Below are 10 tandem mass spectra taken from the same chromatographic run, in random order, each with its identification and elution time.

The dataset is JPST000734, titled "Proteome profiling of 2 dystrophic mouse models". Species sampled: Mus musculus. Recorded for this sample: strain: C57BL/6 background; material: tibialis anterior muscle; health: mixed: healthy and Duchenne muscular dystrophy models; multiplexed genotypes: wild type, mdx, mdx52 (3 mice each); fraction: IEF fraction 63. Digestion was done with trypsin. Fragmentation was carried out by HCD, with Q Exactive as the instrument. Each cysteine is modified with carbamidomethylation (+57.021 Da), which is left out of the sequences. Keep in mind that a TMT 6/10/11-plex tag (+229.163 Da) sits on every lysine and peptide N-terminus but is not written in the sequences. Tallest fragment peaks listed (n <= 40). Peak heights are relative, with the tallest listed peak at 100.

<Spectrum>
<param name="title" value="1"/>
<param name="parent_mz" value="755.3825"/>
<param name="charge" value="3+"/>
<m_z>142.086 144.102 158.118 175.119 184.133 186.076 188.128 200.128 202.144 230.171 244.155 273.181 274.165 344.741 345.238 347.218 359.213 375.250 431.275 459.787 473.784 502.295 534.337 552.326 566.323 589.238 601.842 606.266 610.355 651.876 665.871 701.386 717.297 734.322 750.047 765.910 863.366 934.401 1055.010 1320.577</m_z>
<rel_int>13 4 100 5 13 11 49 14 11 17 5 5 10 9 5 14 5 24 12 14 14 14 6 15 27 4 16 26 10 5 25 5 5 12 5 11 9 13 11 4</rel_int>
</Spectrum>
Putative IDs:
1) EKTEGQAQAEQPSCSR: 99%
Peak labels: y1 = 175.119; tag ion = 230.171; b1 = 359.213; b4 2+ = 473.784; b5 2+ = 502.295; b6 2+ = 566.323; y5-NH3 = 589.238; b7 2+ = 601.842; y5 = 606.266; b8 2+ = 665.871; b9 2+ = 701.386; y6-NH3 = 717.297; y6 = 734.322; b10 2+ = 765.910; y7 = 863.366; y8 = 934.401
Eluted at 16.5 min

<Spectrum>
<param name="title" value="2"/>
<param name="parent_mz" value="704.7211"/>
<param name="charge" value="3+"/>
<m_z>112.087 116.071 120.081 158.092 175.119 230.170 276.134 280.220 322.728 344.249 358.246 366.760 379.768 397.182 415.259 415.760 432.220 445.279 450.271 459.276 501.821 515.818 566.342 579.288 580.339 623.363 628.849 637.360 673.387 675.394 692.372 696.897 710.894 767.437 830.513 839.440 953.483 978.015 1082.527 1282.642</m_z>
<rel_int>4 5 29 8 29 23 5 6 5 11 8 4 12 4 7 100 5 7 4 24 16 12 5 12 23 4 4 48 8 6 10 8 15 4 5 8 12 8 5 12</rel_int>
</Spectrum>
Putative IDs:
1) KGADSLENFLFQER: 99%
Peak labels: R-NH3 immonium = 112.087; F immonium = 120.081; y1-NH3 = 158.092; y1 = 175.119; tag ion = 230.170; int(FQ) = 276.134; b2 2+ = 322.728; b3 2+ = 358.246; b4 2+ = 415.760; y3 = 432.220; b5-H2O 2+ = 450.271; b5 2+ = 459.276; b6 2+ = 515.818; y4 = 579.288; b7 2+ = 580.339; b8-NH3 2+ = 628.849; b8 2+ = 637.360; y5 = 692.372; b9 2+ = 710.894; b10 2+ = 767.437; b4 = 830.513; y6 = 839.440; y7 = 953.483; y8 = 1082.527; y10 = 1282.642
Eluted at 51.2 min

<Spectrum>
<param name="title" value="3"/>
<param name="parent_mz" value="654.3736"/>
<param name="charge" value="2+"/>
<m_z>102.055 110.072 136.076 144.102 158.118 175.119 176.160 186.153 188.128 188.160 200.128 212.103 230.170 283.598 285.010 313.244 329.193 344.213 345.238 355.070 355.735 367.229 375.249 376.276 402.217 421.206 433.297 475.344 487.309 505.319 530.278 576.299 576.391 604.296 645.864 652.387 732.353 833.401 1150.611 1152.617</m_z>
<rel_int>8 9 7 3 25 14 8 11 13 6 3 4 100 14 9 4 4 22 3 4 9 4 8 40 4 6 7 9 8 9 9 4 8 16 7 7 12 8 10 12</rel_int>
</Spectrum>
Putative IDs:
1) NMEQTVK: 98%
Peak labels: E immonium = 102.055; tag ion = 230.170; b1 = 344.213; y1 = 376.276; y2 = 475.344; a3 = 576.299; y3 = 576.391; b3 = 604.296; p-NH3 2+ = 645.864; b4 = 732.353; b5 = 833.401
Eluted at 25.8 min

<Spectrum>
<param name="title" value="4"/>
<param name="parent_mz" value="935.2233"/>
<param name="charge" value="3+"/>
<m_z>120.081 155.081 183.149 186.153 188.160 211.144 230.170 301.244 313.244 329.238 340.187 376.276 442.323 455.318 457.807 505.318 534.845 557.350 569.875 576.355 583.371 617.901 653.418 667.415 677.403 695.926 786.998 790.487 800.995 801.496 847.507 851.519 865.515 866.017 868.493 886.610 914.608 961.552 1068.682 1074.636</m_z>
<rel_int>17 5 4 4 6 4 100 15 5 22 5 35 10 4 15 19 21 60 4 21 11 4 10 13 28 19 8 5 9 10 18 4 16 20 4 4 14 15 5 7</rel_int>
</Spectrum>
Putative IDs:
1) VLDKPGPPAGPLEINGLTAEK: 99%
Peak labels: int(PG) = 155.081; int(PL-CO) = 183.149; int(PL) = 211.144; tag ion = 230.170; a1 = 301.244; b1 = 329.238; int(PLE) = 340.187; y1 = 376.276; b2 = 442.323; int(KP) = 455.318; b4 2+ = 457.807; y2 = 505.318; b6 2+ = 534.845; b3 = 557.350; y3 = 576.355; b7 2+ = 583.371; b9 2+ = 667.415; y4 = 677.403; b10 2+ = 695.926; y5 = 790.487; b12 2+ = 800.995; b12 2+ 13C = 801.496; y6 = 847.507; b13 2+ = 865.515; b13 2+ 13C = 866.017; y15 2+ = 868.493; a4 = 886.610; b4 = 914.608; y7 = 961.552; b6 = 1068.682; y8 = 1074.636
Eluted at 51.2 min

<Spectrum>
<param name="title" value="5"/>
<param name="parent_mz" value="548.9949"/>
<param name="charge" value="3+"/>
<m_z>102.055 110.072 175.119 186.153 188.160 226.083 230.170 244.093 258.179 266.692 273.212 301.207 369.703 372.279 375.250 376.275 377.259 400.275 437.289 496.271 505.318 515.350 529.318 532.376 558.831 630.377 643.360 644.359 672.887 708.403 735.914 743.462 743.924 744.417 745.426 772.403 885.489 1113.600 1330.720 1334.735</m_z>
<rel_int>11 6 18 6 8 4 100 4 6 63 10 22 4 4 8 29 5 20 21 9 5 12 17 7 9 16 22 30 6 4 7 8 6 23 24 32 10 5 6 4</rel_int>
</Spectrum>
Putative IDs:
1) AVENELLDRK: 99%
Peak labels: E immonium = 102.055; int(EN-H2O) = 226.083; tag ion = 230.170; int(EN) = 244.093; y2-NH3 2+ = 258.179; y2 2+ = 266.692; a1 = 273.212; b1 = 301.207; a2 = 372.279; y1 = 376.275; b2 = 400.275; y5 2+ = 437.289; y2-NH3 = 515.350; b3 = 529.318; y2 = 532.376; y7 2+ = 558.831; y3-NH3 = 630.377; b4 = 643.360; y9 2+ = 672.887; y4-NH3 = 743.462; b5 = 772.403; b6 = 885.489; b8 = 1113.600
Eluted at 35.7 min

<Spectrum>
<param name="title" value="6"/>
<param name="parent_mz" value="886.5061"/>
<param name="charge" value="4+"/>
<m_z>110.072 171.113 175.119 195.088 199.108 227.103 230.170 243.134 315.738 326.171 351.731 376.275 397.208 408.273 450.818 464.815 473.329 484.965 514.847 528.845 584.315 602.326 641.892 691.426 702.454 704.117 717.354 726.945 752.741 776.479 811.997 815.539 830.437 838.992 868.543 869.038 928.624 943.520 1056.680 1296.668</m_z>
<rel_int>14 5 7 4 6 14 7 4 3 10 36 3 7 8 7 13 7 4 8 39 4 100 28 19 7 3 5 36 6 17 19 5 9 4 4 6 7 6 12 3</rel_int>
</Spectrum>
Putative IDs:
1) KDLLQPEVAVALLEAQAGTGHIIDPATSAR: 99%
Peak labels: H immonium = 110.072; int(VA) = 171.113; y1 = 175.119; int(GH) = 195.088; int(PE-CO) = 199.108; int(PE) = 227.103; tag ion = 230.170; int(LE) = 243.134; int(PEV) = 326.171; b2 2+ = 351.731; int(PEVA) = 397.208; b3 2+ = 408.273; b4 2+ = 464.815; b5 2+ = 528.845; y6-H2O = 584.315; y6 = 602.326; b7 2+ = 641.892; b8 2+ = 691.426; b2 = 702.454; y7 = 717.354; b9 2+ = 726.945; b10 2+ = 776.479; b11 2+ = 811.997; b3 = 815.539; y8 = 830.437; b12 2+ = 868.543; b12 2+ 13C = 869.038; b4 = 928.624; y9 = 943.520; b5 = 1056.680
Eluted at 58.1 min

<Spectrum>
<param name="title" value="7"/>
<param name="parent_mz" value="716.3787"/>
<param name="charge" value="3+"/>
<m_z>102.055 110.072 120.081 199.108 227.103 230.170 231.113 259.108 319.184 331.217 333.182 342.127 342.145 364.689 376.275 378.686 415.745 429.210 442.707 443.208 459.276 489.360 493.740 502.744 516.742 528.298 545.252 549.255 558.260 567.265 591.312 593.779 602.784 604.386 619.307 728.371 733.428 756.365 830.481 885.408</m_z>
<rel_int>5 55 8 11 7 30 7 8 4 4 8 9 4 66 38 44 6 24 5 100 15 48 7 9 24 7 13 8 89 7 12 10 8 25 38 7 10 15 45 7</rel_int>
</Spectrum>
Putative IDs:
1) TQCHEFTALPEDLK: 99%
Peak labels: E immonium = 102.055; H immonium = 110.072; F immonium = 120.081; int(PE-CO) = 199.108; int(PE) = 227.103; tag ion = 230.170; b1 = 331.217; int(PED) = 342.127; y1 = 376.275; b4 2+ = 378.686; y5 2+ = 415.745; b5 2+ = 443.208; b2 = 459.276; y2 = 489.360; b6 2+ = 516.742; b7-H2O 2+ = 558.260; b7 2+ = 567.265; a3 = 591.312; b8-H2O 2+ = 593.779; b8 2+ = 602.784; y3 = 604.386; b3 = 619.307; a4 = 728.371; y4 = 733.428; b4 = 756.365; y5 = 830.481; b5 = 885.408
Eluted at 41.5 min

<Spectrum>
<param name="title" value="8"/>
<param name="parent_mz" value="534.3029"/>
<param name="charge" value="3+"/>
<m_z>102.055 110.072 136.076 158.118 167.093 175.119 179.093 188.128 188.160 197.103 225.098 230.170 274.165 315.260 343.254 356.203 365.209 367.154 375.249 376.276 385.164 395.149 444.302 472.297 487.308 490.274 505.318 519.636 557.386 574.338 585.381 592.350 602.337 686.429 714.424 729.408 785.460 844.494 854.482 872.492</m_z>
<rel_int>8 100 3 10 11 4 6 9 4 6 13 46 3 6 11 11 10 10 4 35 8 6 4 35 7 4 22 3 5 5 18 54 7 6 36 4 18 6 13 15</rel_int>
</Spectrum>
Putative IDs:
1) LEIEASHSEK: 99%
Peak labels: E immonium = 102.055; H immonium = 110.072; int(SH-CO) = 197.103; int(SH) = 225.098; tag ion = 230.170; a1 = 315.260; b1 = 343.254; y4-H2O 2+ = 356.203; y4 2+ = 365.209; y1 = 376.276; a2 = 444.302; b2 = 472.297; y2-H2O = 487.308; y2 = 505.318; a3 = 557.386; y3-H2O = 574.338; b3 = 585.381; y3 = 592.350; a4 = 686.429; b4 = 714.424; y4 = 729.408; b5 = 785.460; a6 = 844.494; b6-H2O = 854.482; b6 = 872.492
Eluted at 28.5 min

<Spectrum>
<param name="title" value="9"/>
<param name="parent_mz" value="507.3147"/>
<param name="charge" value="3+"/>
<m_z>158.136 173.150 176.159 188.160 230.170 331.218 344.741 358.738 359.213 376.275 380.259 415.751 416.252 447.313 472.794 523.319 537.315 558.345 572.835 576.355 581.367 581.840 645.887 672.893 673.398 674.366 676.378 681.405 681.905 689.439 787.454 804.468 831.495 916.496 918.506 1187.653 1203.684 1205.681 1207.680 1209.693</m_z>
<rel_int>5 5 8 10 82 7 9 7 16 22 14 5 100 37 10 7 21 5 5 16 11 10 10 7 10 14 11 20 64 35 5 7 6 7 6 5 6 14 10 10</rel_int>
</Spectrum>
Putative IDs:
1) EKDLEAK: 85%
2) EKDIEAK: 15%
The I/L forms fit the peaks equally well.
Peak labels (top candidate): tag ion = 230.170; a1 = 331.218; b2 2+ = 358.738; b1 = 359.213; y1 = 376.275; b3 2+ = 416.252; y2 = 447.313; b4 2+ = 472.794; b5 2+ = 537.315; y3-H2O = 558.345; b6 2+ = 572.835; y3 = 576.355; y6 2+ = 581.367; y4 = 689.439; y5 = 804.468; b3 = 831.495
Eluted at 25.2 min

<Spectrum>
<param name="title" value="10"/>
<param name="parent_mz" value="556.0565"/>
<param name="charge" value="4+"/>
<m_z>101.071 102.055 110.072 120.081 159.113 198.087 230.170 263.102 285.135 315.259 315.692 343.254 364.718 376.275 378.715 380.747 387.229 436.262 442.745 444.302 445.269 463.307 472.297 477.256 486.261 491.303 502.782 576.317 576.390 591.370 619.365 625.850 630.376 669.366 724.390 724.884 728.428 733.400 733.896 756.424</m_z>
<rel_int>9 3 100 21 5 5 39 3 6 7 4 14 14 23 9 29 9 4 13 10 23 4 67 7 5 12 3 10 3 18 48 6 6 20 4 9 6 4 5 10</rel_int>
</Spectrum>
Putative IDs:
1) LEFHQSVFDELRDK: 99%
Peak labels: Q immonium = 101.071; E immonium = 102.055; H immonium = 110.072; F immonium = 120.081; tag ion = 230.170; int(FD) = 263.102; int(FH) = 285.135; a1 = 315.259; y3-NH3 2+ = 315.692; b1 = 343.254; y1 = 376.275; b4 2+ = 378.715; y4 2+ = 380.747; y5-H2O 2+ = 436.262; b5 2+ = 442.745; a2 = 444.302; y5 2+ = 445.269; b2 = 472.297; b6-H2O 2+ = 477.256; b6 2+ = 486.261; y2 = 491.303; y6 2+ = 502.782; y7 2+ = 576.317; a3 = 591.370; b3 = 619.365; y8 2+ = 625.850; y3-NH3 = 630.376; y9 2+ = 669.366; y10-H2O 2+ = 724.390; y10-NH3 2+ = 724.884; a4 = 728.428; y10 2+ = 733.400; y10 2+ 13C = 733.896; b4 = 756.424
Eluted at 47.2 min